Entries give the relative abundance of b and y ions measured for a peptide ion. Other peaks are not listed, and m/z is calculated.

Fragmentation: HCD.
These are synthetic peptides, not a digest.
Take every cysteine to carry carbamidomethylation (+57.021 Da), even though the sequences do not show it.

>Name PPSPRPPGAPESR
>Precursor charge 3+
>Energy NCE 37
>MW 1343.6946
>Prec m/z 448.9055
• 175.119,11.0 (y1)
• 195.113,4.0 (b2)
• 244.627,3.0 (y4++)
• 262.151,42.0 (y2)
• 357.182,4.0 (y7++)
• 391.194,2.0 (y3)
• 405.709,19.0 (y8++)
• 429.235,2.0 (b9++)
• 483.759,1.0 (y9++)
• 488.246,8.0 (y4)
• 532.286,33.0 (y10++)
• 559.283,2.0 (y5)
• 575.802,38.0 (y11++)
• 616.305,8.0 (y6)
• 624.328,100.0 (y12++)
• 713.358,10.0 (y7)
• 810.410,41.0 (y8)

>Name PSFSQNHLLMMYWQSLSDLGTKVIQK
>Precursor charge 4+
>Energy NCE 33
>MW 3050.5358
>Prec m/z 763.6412
• 147.113,44.9 (y1)
• 185.092,55.1 (b2)
• 244.166,8.2 (y4++)
• 275.171,30.6 (y2)
• 296.196,4.1 (y8+++)
• 332.160,12.2 (b3)
• 387.248,18.4 (y7++)
• 388.255,40.8 (y3)
• 399.680,97.9 (b7++)
• 419.193,6.1 (b4)
• 443.790,22.4 (y8++)
• 456.222,81.6 (b8++)
• 487.324,28.6 (y4)
• 501.303,8.2 (y9++)
• 512.764,93.9 (b9++)
• 544.819,24.5 (y10++)
• 547.251,10.2 (b5)
• 578.284,100.0 (b10++)
• 601.361,12.2 (y11++)
• 615.419,22.4 (y5)
• 643.805,57.1 (b11++)
• 644.877,14.3 (y12++)
• 661.294,18.4 (b6)
• 708.906,12.2 (y13++)
• 716.466,18.4 (y6)
• 725.336,38.8 (b12++)
• 773.488,85.7 (y7)
• 798.353,46.9 (b7)
• 801.946,20.4 (y14++)
• 818.376,14.3 (b13++)
• 882.405,10.2 (b14++)
• 883.478,24.5 (y15++)
• 886.572,38.8 (y8)
• 907.468,6.1 (y23+++)
• 911.437,24.5 (b8)
• 925.921,6.1 (b15++)
• 985.502,6.1 (y25+++)
• 1001.599,30.6 (y9)
• 1024.521,38.8 (b9)
• 1071.060,6.1 (y18++)
• 1083.493,4.1 (b18++)
• 1088.631,81.6 (y10)
• 1155.562,34.7 (b10)
• 1201.715,22.4 (y11)
• 1286.602,28.6 (b11)
• 1288.747,44.9 (y12)
• 1416.806,10.2 (y13)
• 1449.665,20.4 (b12)
• 1602.885,4.1 (y14)
• 1635.745,8.2 (b13)

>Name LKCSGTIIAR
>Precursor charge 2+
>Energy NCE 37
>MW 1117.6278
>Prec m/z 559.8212
• 175.119,15.0 (y1)
• 242.186,9.0 (b2)
• 246.156,4.0 (y2)
• 359.240,4.0 (y3)
• 402.217,7.0 (b3)
• 472.324,3.0 (y4)
• 503.279,10.0 (y9++)
• 573.372,4.0 (y5)
• 630.393,14.0 (y6)
• 717.425,37.0 (y7)
• 877.456,100.0 (y8)
• 1005.551,2.0 (y9)

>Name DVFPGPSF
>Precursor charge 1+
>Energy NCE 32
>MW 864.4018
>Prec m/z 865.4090
• 215.103,6.0 (b2)
• 253.118,5.0 (y2)
• 350.171,43.0 (y3)
• 362.171,3.0 (b3)
• 407.193,19.0 (y4)
• 504.245,100.0 (y5)
• 651.314,13.0 (y6)

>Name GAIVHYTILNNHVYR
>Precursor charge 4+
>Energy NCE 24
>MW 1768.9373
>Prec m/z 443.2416
• 129.066,21.0 (b2)
• 175.119,6.0 (y1)
• 242.150,22.0 (b3)
• 305.831,4.0 (y7+++)
• 338.182,6.0 (y2)
• 344.680,7.0 (y5++)
• 437.251,12.0 (y3)
• 458.243,17.0 (y7++)
• 477.249,94.0 (y11+++)
• 478.261,10.0 (b13+++)
• 510.272,67.0 (y12+++)
• 514.785,7.0 (y8++)
• 547.967,100.0 (y13+++)
• 565.309,13.0 (y9++)
• 571.646,7.0 (y14+++)
• 646.841,41.0 (y10++)
• 667.354,7.0 (b12++)
• 715.370,23.0 (y11++)
• 802.395,6.0 (y6)
• 915.480,7.0 (y7)

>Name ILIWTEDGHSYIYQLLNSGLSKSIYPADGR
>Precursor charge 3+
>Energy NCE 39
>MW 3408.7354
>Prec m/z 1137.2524
• 175.119,15.0 (y1)
• 227.175,73.0 (b2)
• 232.140,100.0 (y2)
• 340.259,12.0 (b3)
• 347.167,5.0 (y3)
• 515.257,47.0 (y5)
• 526.339,5.0 (b4)
• 632.338,2.0 (y12++)
• 678.321,28.0 (y6)
• 791.405,12.0 (y7)
• 878.437,39.0 (y8)
• 1006.532,11.0 (y9)
• 1065.536,4.0 (b9)
• 1093.564,25.0 (y10)
• 1152.568,6.0 (b10)
• 1206.648,6.0 (y11)
• 1263.669,14.0 (y12)
• 1315.632,4.0 (b11)
• 1350.701,11.0 (y13)
• 1428.716,11.0 (b12)
• 1464.744,15.0 (y14)
• 1577.828,9.0 (y15)
• 1591.779,3.0 (b13)
• 1690.912,5.0 (y16)

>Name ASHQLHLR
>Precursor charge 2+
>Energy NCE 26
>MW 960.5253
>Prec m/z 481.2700
• 159.076,3.0 (b2)
• 175.119,12.0 (y1)
• 288.203,7.0 (y2)
• 296.135,13.0 (b3)
• 402.235,100.0 (y6++)
• 424.194,13.0 (b4)
• 425.262,17.0 (y3)
• 445.751,28.0 (y7++)
• 537.278,8.0 (b5)
• 538.346,24.0 (y4)
• 666.405,43.0 (y5)
• 674.337,5.0 (b6)
• 787.421,5.0 (b7)
• 803.464,7.0 (y6)

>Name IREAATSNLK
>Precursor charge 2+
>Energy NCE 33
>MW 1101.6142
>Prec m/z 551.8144
• 147.113,45.0 (y1)
• 260.197,19.0 (y2)
• 270.192,5.0 (b2)
• 321.682,3.0 (b6++)
• 374.240,6.0 (y3)
• 399.235,2.0 (b3)
• 422.220,3.0 (b8++)
• 461.272,5.0 (y4)
• 470.272,4.0 (b4)
• 478.762,3.0 (b9++)
• 541.309,14.0 (b5)
• 562.320,3.0 (y5)
• 633.357,3.0 (y6)
• 642.357,14.0 (b6)
• 704.394,3.0 (y7)
• 729.389,27.0 (b7)
• 833.436,9.0 (y8)
• 843.432,100.0 (b8)
• 956.516,25.0 (b9)

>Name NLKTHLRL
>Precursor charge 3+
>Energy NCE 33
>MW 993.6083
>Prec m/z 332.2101
• 132.102,9.0 (y1)
• 201.147,2.0 (y3++)
• 228.134,1.0 (b2)
• 269.677,43.0 (y4++)
• 288.203,44.0 (y2)
• 320.200,23.0 (y5++)
• 354.214,2.0 (b6++)
• 384.248,51.0 (y6++)
• 401.287,68.0 (y3)
• 440.790,7.0 (y7++)
• 538.346,91.0 (y4)
• 639.394,100.0 (y5)
• 767.489,14.0 (y6)

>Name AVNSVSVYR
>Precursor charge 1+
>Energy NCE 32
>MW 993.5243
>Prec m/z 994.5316
• 171.113,14.0 (b2)
• 175.119,100.0 (y1)
• 285.156,28.0 (b3)
• 338.182,29.0 (y2)
• 372.188,67.0 (b4)
• 437.251,18.0 (y3)
• 471.256,20.0 (b5)
• 524.283,27.0 (y4)
• 558.288,24.0 (b6)
• 623.351,11.0 (y5)
• 657.357,9.0 (b7)
• 710.383,18.0 (y6)
• 820.420,8.0 (b8)
• 824.426,7.0 (y7)

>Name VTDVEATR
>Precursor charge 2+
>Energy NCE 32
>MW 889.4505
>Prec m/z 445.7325
• 175.119,23.0 (y1)
• 201.123,19.0 (b2)
• 276.167,3.0 (y2)
• 316.150,9.0 (b3)
• 347.204,17.0 (y3)
• 476.246,38.0 (y4)
• 575.315,43.0 (y5)
• 690.342,100.0 (y6)
• 791.389,57.0 (y7)

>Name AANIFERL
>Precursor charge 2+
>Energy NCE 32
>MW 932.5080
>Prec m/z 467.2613
• 132.102,2.0 (y1)
• 143.081,20.0 (b2)
• 257.124,25.0 (b3)
• 288.203,9.0 (y2)
• 370.208,2.0 (b4)
• 417.246,22.0 (y3)
• 564.314,100.0 (y4)
• 677.398,28.0 (y5)
• 791.441,36.0 (y6)
• 802.421,2.0 (b7)
• 862.478,5.0 (y7)